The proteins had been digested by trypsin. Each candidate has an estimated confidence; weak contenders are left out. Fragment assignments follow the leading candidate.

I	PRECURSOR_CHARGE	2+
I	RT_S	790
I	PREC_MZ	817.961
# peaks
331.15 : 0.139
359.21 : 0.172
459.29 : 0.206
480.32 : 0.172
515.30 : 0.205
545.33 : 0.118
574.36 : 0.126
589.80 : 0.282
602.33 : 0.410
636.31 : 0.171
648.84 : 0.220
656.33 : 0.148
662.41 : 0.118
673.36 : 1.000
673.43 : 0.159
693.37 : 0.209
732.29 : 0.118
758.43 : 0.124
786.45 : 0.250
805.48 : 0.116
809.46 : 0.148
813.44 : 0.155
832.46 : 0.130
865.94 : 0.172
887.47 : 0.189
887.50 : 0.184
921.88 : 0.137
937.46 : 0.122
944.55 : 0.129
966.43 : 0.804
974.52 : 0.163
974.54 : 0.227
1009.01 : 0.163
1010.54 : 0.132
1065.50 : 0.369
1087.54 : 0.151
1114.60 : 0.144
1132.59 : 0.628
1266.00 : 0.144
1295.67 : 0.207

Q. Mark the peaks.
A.
359.21: y3
515.30: y5
602.33: y6
656.33: y7-NH3
673.36: y7
786.45: y8
809.46: prec-NH3++
887.50: y9
944.55: b9-H2O
974.52: y10
1114.60: y12-H2O
1132.59: y12
1295.67: y13

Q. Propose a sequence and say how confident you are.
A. LLIYSASTLASGVPSR
P(correct): 99%
Not ruled out: none